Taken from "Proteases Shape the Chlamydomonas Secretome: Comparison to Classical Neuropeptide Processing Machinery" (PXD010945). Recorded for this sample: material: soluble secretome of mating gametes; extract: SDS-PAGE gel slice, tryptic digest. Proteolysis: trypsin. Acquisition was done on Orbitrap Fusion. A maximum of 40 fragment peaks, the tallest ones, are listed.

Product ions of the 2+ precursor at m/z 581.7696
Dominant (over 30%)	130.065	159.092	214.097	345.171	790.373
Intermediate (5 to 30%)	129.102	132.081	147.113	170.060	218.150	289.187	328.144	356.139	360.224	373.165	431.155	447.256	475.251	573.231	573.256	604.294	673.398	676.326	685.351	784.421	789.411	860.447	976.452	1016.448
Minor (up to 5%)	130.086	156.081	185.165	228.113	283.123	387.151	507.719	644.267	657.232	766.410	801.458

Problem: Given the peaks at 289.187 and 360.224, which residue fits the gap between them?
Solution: The residue mass of alanine (A) is 71.037, which matches the gap of 71.037.

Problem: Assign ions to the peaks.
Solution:
m/z 147.113: y1 +K
m/z 218.150: y2 +A
m/z 289.187: y3 +A
m/z 360.224: y4 +A
m/z 475.251: y5 +D
m/z 604.294: y6 +E
m/z 790.373: y7 +W
m/z 976.452: y8 +W
m/z 373.165: b2 +WW
m/z 129.102: y1-H2O
m/z 130.086: y1-NH3
m/z 345.171: a2
m/z 573.256: precursor-NH3^2
m/z 387.151: internal-EDAA
m/z 431.155: internal-WED
m/z 159.092: immonium W

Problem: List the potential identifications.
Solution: WWWEDAAAK
Confidence in the match: 99%
Other contenders: none